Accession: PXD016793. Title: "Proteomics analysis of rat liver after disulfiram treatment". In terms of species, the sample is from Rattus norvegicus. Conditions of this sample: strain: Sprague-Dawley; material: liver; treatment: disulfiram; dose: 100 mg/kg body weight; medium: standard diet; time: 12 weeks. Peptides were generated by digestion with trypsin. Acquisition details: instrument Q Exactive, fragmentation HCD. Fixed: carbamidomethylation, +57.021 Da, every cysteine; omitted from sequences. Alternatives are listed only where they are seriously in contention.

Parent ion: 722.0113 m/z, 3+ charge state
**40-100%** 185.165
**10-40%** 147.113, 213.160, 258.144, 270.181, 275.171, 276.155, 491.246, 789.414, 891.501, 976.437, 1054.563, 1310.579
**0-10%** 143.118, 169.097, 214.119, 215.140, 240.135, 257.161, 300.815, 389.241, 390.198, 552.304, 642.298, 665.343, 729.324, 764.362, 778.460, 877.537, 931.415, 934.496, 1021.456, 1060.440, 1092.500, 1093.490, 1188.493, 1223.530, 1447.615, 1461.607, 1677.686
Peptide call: VIGVSNFHSMAEQCITDQK (0.99)
Mods: only the fixed ones
Chemical formula: C91H146N26O31S2
Precursor mass error: +1.5 ppm
Explained intensity: 67%
Residues the ladder does not order: V1-I2, V4-F7, E12-Q13, C14-I15
Peak assignments: y1 at 147.113, y2 at 275.171, y3 at 390.198, y4 at 491.246, y6 at 764.362, y8 at 1021.456, y9 at 1092.500, y10 at 1223.530, y11 at 1310.579, y12 at 1447.615, y17 2+ at 976.437, b2 at 213.160, b3 at 270.181, y2-H2O at 257.161, y2-NH3 at 258.144, a2 at 185.165, internal IT at 215.140